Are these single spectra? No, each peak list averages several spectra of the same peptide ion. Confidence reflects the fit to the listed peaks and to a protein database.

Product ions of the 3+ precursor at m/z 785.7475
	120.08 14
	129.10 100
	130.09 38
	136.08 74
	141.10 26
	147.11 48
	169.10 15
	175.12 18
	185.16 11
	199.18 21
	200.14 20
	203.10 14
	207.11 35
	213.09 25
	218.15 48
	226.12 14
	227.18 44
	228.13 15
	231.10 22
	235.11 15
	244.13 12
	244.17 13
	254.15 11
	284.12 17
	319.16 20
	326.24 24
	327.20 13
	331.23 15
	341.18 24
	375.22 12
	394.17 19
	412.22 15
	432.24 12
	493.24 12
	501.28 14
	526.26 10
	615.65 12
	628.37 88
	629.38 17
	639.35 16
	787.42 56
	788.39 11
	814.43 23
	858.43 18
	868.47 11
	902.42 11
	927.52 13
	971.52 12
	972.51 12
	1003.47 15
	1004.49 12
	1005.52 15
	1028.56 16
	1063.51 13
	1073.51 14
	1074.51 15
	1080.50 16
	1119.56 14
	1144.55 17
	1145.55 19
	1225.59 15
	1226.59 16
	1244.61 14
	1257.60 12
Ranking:
1. APDKNIVIFTHNHC(cam)LTYIAK	99%
Modified residues: carbamidomethylation on C14 | Molecular formula: C107H167N29O29S | Monoisotopic mass: 2354.2205 Da | Matched intensity: 42% | Bonds covered: 11 of 19 | Protein: Lipopolysaccharide core heptose(II)-phosphate phosphatase (ais, P45565) | Taxon: Escherichia coli
Identified fragments:
- y1-H2O, 129.10
- immonium Y, 136.08
- y1, 147.11
- y2, 218.15
- y1-NH3, 130.09
- a2, 141.10
- int IVI, 326.24
- int PDK, 341.18
- y2-H2O, 200.14
- b3, 284.12
- b6, 639.35
- y8, 1005.52
- b2, 169.10
- b4, 412.22
- y3, 331.23
- immonium F, 120.08
- y9, 1119.56
- int NIV, 327.20
- y16 2+, 972.51
- b17-NH3 2+, 1004.49
- y7, 868.47
- b5, 526.26

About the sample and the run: The origin of the sample is Escherichia coli. Fragment ions were generated by HCD.